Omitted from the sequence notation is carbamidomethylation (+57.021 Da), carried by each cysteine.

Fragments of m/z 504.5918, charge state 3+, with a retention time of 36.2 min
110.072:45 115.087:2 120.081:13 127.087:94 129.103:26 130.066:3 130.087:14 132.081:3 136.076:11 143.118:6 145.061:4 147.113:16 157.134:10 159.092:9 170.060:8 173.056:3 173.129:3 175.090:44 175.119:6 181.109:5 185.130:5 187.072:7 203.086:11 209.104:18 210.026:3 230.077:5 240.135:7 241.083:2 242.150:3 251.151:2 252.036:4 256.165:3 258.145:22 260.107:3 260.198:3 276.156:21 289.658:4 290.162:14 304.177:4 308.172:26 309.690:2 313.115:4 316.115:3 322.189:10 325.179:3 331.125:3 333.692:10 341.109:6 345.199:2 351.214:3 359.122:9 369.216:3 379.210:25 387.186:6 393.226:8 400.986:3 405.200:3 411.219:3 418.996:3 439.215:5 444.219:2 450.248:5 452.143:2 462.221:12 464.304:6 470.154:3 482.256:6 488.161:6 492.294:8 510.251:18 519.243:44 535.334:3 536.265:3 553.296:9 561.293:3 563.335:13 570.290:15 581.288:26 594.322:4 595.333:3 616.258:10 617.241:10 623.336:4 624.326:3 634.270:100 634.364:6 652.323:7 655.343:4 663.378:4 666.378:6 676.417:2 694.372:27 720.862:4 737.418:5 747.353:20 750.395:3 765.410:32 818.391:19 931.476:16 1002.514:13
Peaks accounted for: H immonium 110.07, y1-H2O 129.10, y1-NH3 130.09, int(DG-CO) 145.06, y1 147.11, int(AI-CO) 157.13, int(DG) 173.06, a2 175.09, int(HA-CO) 181.11, int(AI) 185.13, int(GE) 187.07, b2 203.09, int(HA) 209.10, int(DGG) 230.08, int(IH) 251.15, int(AIA) 256.17, y2-H2O 258.15, b3 260.11, y2 276.16, int(GIH) 308.17, int(GEE) 316.12, int(IHA) 322.19, int(DGGE) 359.12, int(GIHA) 379.21, y3-H2O 387.19, int(HAIA) 393.23, y3 405.20, int(MGIH) 439.22, y4 462.22, a5 482.26, b5 510.25, y5 519.24, a6 553.30, y11++ 570.29, b6 581.29, y6-H2O 616.26, y6-NH3 617.24, y6 634.27, y13++ 655.34, a7 666.38, b7 694.37, y14++ 720.86, a8 737.42, y7 747.35, b8 765.41, y8 818.39, y9 931.48, y10 1002.51
Candidate: AMGIHAIAIDGGEEK
Certainty: fairly high, 90%
Modified residues: none; Calculated monoisotopic mass: 1510.7450 Da; Error: +5.7 ppm; Cleavages seen: 14 of 14; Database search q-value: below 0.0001; Protein match: alcohol dehydrogenase (FUG_LOCUS474722, A0A2H3HJW1); Taxon: Gibberella zeae; Observed mass: 1510.754 Da; Order not fixed by the main ion series: none

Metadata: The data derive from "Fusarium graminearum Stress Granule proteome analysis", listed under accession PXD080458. Species of origin: Fusarium graminearum. Experimental condition: extract: stress granule-enriched fraction. The peptides result from digestion with trypsin. Mass spectrometer used: Q Exactive.